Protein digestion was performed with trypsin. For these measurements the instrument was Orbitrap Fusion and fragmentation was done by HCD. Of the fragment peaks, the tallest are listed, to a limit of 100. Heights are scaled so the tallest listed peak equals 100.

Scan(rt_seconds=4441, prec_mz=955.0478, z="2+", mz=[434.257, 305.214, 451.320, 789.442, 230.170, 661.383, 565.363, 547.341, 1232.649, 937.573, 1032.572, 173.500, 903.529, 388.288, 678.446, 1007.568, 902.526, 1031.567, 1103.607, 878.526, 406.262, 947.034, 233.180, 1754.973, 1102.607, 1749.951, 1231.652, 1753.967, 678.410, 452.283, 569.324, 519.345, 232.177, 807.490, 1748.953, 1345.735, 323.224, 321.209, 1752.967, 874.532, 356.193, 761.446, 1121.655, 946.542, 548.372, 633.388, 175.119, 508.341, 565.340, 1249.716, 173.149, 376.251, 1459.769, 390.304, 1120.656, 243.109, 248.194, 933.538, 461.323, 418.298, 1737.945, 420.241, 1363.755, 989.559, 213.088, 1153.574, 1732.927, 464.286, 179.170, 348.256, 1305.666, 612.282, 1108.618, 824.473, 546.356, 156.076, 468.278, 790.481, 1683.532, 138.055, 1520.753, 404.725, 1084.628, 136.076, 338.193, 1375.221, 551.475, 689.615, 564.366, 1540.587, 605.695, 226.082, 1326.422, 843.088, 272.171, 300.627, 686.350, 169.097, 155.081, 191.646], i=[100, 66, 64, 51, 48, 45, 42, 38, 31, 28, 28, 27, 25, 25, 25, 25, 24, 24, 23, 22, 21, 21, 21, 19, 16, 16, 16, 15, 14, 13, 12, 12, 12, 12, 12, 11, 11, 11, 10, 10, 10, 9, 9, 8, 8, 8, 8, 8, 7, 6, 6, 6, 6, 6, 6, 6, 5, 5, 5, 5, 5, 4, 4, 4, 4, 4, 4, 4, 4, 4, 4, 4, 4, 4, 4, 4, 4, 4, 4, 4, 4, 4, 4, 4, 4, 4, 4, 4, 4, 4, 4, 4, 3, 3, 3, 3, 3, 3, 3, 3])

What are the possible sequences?
[TMTpro]-ELNQIEAELNK[TMTpro]
Certainty: confident
Other candidates: n/a

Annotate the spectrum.
243.109 [NQ internal], 305.214 [whole tag], 356.193 [LNQ internal], 406.262 [a1], 434.257 [b1], 451.320 [y1], 519.345 [a2], 547.341 [b2], 565.363 [y2], 633.388 [a3], 661.383 [b3], 678.446 [y3], 761.446 [a4], 789.442 [b4], 807.490 [y4], 874.532 [a5], 878.526 [y5], 902.526 [b5], 903.529 [b5 iso1], 946.542 [p-NH3^2], 989.559 [y6-H2O], 1007.568 [y6], 1031.567 [b6], 1032.572 [b6 iso1], 1102.607 [b7], 1120.656 [y7], 1231.652 [b8], 1345.735 [y9-NH3]

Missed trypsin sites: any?
No missed sites.

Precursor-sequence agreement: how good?
m/z (calc) = 955.0479; error = -0.2 ppm.

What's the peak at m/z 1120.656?
Ion: y7. m/z: 1120.656. Corresponds to the last 7 residues (IEAELNK), charge 1+.